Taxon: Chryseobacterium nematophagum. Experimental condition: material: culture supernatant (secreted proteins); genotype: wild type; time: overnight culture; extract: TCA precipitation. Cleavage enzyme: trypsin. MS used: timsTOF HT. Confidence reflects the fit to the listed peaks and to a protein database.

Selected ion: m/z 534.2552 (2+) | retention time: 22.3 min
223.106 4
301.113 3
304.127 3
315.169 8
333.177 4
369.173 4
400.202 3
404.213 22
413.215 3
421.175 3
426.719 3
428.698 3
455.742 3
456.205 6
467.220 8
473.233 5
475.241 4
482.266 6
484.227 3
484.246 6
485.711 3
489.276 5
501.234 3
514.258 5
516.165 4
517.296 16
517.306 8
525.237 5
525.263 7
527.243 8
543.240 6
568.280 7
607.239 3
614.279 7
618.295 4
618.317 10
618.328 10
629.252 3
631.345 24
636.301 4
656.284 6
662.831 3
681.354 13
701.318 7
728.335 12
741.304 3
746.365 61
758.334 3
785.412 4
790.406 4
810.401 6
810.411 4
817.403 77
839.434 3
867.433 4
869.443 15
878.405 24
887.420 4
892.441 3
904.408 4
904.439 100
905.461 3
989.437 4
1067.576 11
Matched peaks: 223.11 = a2, 301.11 = internal ADN, 304.13 = b3-H2O, 315.17 = y3-H2O, 333.18 = y3, 400.20 = y8-H2O²⁺, 404.21 = y4, 517.30 = y5, 631.35 = y6, 746.37 = y7, 817.40 = y8, 904.44 = y9
Peptide candidates:
- YSADNIAEGK | almost certain
Molecular formula: C45H70N12O18
Theoretical neutral mass: 1066.4931 Da
Bonds covered: 7 of 9
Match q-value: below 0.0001
Precursor neutral mass: 1066.496 Da
Order not fixed by the main ion series: E8-K10